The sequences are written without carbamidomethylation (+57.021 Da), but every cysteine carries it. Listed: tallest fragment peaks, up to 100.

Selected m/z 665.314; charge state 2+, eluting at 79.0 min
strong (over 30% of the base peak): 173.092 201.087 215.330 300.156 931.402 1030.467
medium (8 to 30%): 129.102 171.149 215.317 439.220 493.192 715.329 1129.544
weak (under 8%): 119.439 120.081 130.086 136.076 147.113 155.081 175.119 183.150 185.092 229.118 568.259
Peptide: AEVVSEFEYEK
Certainty: 99%
Modifications: none | Chemical formula: C60H88N12O22 | Explained intensity: 82% | Backbone bonds with an ion: 7 of 10 | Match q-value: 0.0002 | Neutral mass: 1328.613 Da
Peak assignments:
120.081  imm. F
129.102  y1-H2O
130.086  y1-NH3
136.076  imm. Y
147.113  y1
173.092  a2
201.087  b2
229.118  EV internal
300.156  b3
439.220  y3
493.192  SEFE internal
568.259  y4
715.329  y5
931.402  y7
1030.467  y8
1129.544  y9

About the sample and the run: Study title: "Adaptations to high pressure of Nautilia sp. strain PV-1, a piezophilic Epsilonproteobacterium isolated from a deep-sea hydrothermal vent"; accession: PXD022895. The sample derives from Nautilia sp. PV-1. The study examines how hydrostatic pressure affects protein expression in a piezophilic, thermophilic, chemolithoautotrophic deep-sea vent bacterium. Cells were grown in a high-pressure continuous culture at high pressure (20 MPa) and low pressure, and in low-pressure batch culture, and compared by label-free spectral-counting proteomics with two biological and two technical replicates. Recorded for this sample: strain: PV-1; material: cells; genome: NZ_CP026530. Digestion of the proteins employed trypsin. MS/MS acquired on Q Exactive HF.